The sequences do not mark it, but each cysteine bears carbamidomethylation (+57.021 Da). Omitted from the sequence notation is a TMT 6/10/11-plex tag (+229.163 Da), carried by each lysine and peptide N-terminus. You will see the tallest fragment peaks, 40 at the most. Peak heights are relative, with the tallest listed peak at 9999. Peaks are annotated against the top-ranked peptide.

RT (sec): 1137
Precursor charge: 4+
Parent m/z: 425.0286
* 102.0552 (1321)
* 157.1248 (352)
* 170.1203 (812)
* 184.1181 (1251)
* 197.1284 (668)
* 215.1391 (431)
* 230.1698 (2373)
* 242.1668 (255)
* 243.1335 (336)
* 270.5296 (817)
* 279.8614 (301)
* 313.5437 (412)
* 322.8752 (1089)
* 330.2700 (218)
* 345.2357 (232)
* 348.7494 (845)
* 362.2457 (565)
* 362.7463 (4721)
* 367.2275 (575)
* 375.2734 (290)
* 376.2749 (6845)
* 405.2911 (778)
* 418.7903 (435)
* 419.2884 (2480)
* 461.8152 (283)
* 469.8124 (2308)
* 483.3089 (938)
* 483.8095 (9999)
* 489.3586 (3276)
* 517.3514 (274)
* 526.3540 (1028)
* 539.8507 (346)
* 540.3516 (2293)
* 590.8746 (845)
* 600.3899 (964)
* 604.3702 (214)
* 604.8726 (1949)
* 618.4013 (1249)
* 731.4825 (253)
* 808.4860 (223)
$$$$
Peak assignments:
m/z 376.2749: y1
m/z 489.3586: y2
m/z 618.4013: y3
m/z 731.4825: y4
m/z 367.2275: b1
m/z 184.1181: b1(2+)
m/z 362.7463: b2(2+)
m/z 242.1668: b2(3+)
m/z 419.2884: b3(2+)
m/z 279.8614: b3(3+)
m/z 483.8095: b4(2+)
m/z 322.8752: b4(3+)
m/z 540.3516: b5(2+)
m/z 604.8726: b6(2+)
m/z 600.3899: y3-H2O
m/z 215.1391: int(LE-CO)
m/z 243.1335: int(LE)
m/z 102.0552: immonium E
m/z 230.1698: whole tag
Candidate peptides:
1. HKLELEIK | 99%
Modified residues: only the fixed ones
Chemical formula: C70[13C]12H140N15[15N]3O19
Monoisotopic mass: 1696.0856 Da
Share of listed intensity explained: 77%
Backbone bonds with an ion: 7 of 7
Protein: Calcyclin-binding protein (CACYBP, A0A8V0YGN9)

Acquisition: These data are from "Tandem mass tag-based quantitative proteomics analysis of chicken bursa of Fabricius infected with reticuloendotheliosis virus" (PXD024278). Sample from Gallus gallus. Experimental condition: strain: specific-pathogen-free chicken; material: bursa of Fabricius; fraction: 5. Digestion of the proteins employed trypsin. MS instrument: Q Exactive Plus | fragmentation: HCD.